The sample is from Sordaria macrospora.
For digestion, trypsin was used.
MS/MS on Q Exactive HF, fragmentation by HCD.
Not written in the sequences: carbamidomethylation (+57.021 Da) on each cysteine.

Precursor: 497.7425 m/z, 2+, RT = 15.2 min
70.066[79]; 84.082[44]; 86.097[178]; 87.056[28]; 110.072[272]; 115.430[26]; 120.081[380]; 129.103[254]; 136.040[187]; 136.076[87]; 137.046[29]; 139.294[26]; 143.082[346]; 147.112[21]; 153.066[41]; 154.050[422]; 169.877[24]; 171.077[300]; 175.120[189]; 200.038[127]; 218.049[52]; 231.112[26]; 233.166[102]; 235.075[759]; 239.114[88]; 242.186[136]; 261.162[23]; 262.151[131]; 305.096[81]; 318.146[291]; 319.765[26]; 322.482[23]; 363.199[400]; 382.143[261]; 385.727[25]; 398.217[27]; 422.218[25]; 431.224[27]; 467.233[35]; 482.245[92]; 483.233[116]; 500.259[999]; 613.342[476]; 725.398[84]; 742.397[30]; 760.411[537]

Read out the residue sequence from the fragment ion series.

The precursor is at m/z 497.7425, its charge is 2+, and its neutral mass is 993.470 Da.

We read the y series from the C-terminus, starting from water plus a proton (19.018):
y1 175.120: +156.102 = R
y2 262.151: +87.031 = S
y3 363.199: +101.048 = T
y4 500.259: +137.060 = H
y5 613.342: +113.083 = L/I
y6 760.411: +147.069 = F
What is left from the last y ion to MH+: 234.07 = a mass that would fit M(+15.99) + S

b series | from N-terminus | start H+ (1.007):
b2 235.075: +234.068 = a mass that would fit M(+15.99) + S
b3 382.143: +147.068 = F

Putting the steps together: <234.068>FLHTSR. This is not a full sequence. Each L may be isoleucine.

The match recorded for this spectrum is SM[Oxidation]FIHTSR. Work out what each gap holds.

234.068 = SM[Oxidation] (calculated 234.067)
Its calculated mass is 993.470 Da, and the precursor gives 993.470.

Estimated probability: 99%
Peak labels:
86.097 → L/I immonium
110.072 → H immonium
120.081 → F immonium
171.077 → b2-CH4SO
175.120 → y1
233.166 → int FI-CO
235.075 → b2
239.114 → int HT
261.162 → int FI
262.151 → y2
318.146 → b3-CH4SO
363.199 → y3
382.143 → b3
398.217 → int FIH
482.245 → y4-H2O
483.233 → y4-NH3
500.259 → y4
613.342 → y5
742.397 → y6-H2O
760.411 → y6